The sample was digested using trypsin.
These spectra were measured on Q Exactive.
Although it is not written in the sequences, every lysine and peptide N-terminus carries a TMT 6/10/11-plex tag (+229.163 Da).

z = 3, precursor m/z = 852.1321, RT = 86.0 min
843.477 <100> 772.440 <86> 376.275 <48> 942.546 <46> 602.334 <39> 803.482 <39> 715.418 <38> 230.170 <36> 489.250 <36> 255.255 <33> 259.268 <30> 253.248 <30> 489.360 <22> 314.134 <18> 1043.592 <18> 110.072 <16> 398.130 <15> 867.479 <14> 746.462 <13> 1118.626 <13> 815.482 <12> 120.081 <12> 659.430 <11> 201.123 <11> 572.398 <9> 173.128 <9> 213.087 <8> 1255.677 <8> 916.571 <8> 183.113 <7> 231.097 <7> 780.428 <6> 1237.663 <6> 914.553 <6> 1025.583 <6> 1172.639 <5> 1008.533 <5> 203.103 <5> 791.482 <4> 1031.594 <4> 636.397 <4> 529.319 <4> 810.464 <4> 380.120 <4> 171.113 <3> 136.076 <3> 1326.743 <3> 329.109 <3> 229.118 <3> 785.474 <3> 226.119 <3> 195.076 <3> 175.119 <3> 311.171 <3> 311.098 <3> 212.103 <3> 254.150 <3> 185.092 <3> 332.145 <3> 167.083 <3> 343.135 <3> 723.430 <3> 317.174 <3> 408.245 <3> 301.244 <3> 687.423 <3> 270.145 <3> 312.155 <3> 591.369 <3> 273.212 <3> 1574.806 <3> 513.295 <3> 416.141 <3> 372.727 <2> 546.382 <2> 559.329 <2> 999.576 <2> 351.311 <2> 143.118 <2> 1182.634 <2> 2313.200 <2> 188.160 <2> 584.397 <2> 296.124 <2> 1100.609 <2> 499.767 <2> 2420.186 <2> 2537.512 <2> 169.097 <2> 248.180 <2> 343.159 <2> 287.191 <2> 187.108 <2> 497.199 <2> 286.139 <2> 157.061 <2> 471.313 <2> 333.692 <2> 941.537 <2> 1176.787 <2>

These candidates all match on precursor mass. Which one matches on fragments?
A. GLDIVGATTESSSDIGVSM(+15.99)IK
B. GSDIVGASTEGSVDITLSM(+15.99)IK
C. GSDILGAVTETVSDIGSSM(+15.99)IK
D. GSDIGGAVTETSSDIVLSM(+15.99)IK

C fits best.

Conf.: secure
Annotated peaks:
mz,ion
376.275,y1 +K
489.360,y2 +I
636.397,y3 +M(+15.99)
723.430,y4 +S
810.464,y5 +S
867.479,y6 +G
1182.634,y9 +SDI
287.191,b1 +G
489.250,b3 +SD
602.334,b4 +I
715.418,b5 +L
772.440,b6 +G
843.477,b7 +A
942.546,b8 +V
1043.592,b9 +T
1172.639,b10 +E
1574.806,b14
572.398,y3-CH4SO
659.430,y4-CH4SO
746.462,y5-CH4SO
803.482,y6-CH4SO
916.571,y7-CH4SO
1031.594,y8-CH4SO
1118.626,y9-CH4SO
1025.583,b9-H2O
1255.677,b11-H2O
687.423,a5
815.482,a7
914.553,a8
143.118,LG-CO internal
169.097,VS-H2O internal
171.113,LG internal
173.128,VT-CO internal
183.113,VT-H2O internal
187.108,VS internal
201.123,VT internal
203.103,TE-CO internal
213.087,TE-H2O internal
229.118,DI internal
231.097,TE internal
286.139,DIG internal
314.134,TET-H2O internal
332.145,TET internal
230.170,intact tag